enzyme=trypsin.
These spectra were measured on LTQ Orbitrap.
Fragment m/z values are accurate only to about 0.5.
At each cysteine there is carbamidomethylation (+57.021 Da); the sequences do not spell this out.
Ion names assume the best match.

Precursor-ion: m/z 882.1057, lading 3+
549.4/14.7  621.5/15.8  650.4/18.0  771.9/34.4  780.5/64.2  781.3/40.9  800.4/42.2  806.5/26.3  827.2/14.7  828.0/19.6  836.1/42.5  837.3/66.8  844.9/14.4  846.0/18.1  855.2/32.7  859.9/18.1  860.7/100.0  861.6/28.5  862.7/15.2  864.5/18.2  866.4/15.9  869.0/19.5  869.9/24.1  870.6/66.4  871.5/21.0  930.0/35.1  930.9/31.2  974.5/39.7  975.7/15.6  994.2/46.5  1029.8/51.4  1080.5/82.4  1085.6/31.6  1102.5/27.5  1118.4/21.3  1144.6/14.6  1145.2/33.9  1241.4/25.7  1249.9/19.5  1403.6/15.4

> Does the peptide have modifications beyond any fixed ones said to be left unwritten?
The answer is no.

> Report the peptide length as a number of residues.
22 amino acid residues.

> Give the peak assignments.
y5 (549.4), y6 +T (650.4), y8 +PL (860.7), y9 +N (974.5), y10 +Q (1102.5), y12 +WD (1403.6), y13++ +R (780.5), y14++ +L (837.3), y15++ +W (930.0), y16++ +Q (994.2), y17++ +A (1029.8), y19++ +ET (1144.6), b9 (1085.6), b10++ +R (621.5), b12++ +WD (771.9), b13++ +Q (836.1), b21++ (1249.9), b10 or b21-NH3++ (1241.4), y8 iso1 (861.6)

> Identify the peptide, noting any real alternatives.
LDQETAQWLRWDQNPLTSESVK
Chance of being right: 0.99

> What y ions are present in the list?
y5, y6, y8, y9, y10, y12, y13, y14, y15, y16, y17 and y19.

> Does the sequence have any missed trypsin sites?
1; cleavage was missed after R10.